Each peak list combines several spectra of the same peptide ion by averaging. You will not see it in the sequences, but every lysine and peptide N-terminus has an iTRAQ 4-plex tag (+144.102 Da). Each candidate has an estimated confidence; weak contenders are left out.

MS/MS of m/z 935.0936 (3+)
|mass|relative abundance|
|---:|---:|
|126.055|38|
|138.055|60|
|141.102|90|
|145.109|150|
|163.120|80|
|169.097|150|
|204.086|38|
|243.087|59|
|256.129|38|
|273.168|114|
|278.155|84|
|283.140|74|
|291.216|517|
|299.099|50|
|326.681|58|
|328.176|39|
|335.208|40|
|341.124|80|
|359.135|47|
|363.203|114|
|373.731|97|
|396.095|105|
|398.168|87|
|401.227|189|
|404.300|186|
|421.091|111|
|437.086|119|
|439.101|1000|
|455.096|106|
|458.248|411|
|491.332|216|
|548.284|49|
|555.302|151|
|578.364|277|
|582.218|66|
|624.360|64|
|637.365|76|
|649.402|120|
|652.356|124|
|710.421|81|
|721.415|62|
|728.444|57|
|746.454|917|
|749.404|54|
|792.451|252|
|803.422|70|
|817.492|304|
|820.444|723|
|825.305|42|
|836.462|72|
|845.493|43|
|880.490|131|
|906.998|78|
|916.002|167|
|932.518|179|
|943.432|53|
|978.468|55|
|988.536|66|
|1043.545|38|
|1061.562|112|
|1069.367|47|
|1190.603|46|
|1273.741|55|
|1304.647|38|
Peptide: QQGPPPAPANDS(+79.97)DNEEDAPASSLK - 0.99
Calculated mass: 2802.2589 Da | Explained intensity: 67% | From protein: Protein TANC1 (Tanc1, Q0VGY8) | Organism: Mus musculus | Order not fixed by the main ion series: P8-A9, N10-D13
Peak assignments:
291.216	y1
404.300	y2
491.332	y3
578.364	y4
649.402	y5
746.454	y6
373.731	y6++
817.492	y7
932.518	y8
1061.562	y9
1190.603	y10
1304.647	y11
273.168	b1
401.227	b2
458.248	b3
555.302	b4
652.356	b5
749.404	b6
820.444	b7
988.536	b9
728.444	y6-H2O
1043.545	y9-H2O
943.432	y17-H3PO4++
803.422	b7-NH3
624.360	a5
721.415	a6
792.451	a7
141.102	internal-PA-CO
169.097	internal-PA
256.129	internal-PAS
283.140	internal-QGP
363.203	internal-PPPA
398.168	internal-PAND
548.284	internal-PPAPAN
145.109	tag ion

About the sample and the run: Sample organism: Mus musculus. Precursors were fragmented using HCD.